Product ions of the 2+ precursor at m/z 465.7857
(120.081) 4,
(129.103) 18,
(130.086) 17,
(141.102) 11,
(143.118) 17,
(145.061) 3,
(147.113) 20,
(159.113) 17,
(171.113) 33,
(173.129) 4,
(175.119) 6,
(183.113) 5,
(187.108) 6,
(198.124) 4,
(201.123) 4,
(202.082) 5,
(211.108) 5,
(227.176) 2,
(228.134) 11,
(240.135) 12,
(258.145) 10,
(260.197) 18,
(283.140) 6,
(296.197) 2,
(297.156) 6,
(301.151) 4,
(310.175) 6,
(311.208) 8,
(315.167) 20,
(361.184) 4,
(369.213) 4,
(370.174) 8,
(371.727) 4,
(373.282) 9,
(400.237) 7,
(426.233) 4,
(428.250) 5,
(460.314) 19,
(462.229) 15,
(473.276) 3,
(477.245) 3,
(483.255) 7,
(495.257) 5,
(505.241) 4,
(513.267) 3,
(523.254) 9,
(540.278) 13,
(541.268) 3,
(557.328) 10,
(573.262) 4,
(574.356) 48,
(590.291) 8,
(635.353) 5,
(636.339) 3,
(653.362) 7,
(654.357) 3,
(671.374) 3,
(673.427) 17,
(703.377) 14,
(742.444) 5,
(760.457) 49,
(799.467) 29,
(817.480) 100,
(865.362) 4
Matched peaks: 147.113 = y1 +K, 260.197 = y2 +L, 373.282 = y3 +L, 460.314 = y4 +S, 574.356 = y5 +N, 673.427 = y6 +V, 760.457 = y7 +S, 817.480 = y8 +G, 171.113 = b2 +LG, 258.145 = b3 +S, 671.374 = b7, 129.103 = y1-H2O, 130.086 = y1-NH3, 557.328 = y5-NH3, 742.444 = y7-H2O, 371.727 = y7-H2O++, 799.467 = y8-H2O, 400.237 = y8-H2O++, 240.135 = b3-H2O, 540.278 = b6-H2O, 541.268 = b6-NH3, 653.362 = b7-H2O, 143.118 = a2, 145.061 = internal GS, 159.113 = internal SV-CO, 173.129 = internal SL-CO, 183.113 = internal SL-H2O, 187.108 = internal SV, 201.123 = internal SL, 202.082 = internal NS, 227.176 = internal LL, 283.140 = internal SVN-H2O, 297.156 = internal NSL-H2O, 301.151 = internal SVN, 315.167 = internal NSL, 428.250 = internal NSLL
Candidates: {"LGSVNSLLK": "99%"}
PTMs: none
Elemental formula: C41H75N11O13
Calculated monoisotopic mass: 929.5546 Da
Precursor mass error: +2.4 ppm
Explained intensity: 77%
Protein: Nucleotide exchange factor SIL1 (SIL1, Q9H173)
Residues: 450-458
Order not shown by the fragments: none

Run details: The biological source of the sample is Homo sapiens. Ion dissociation was performed by HCD.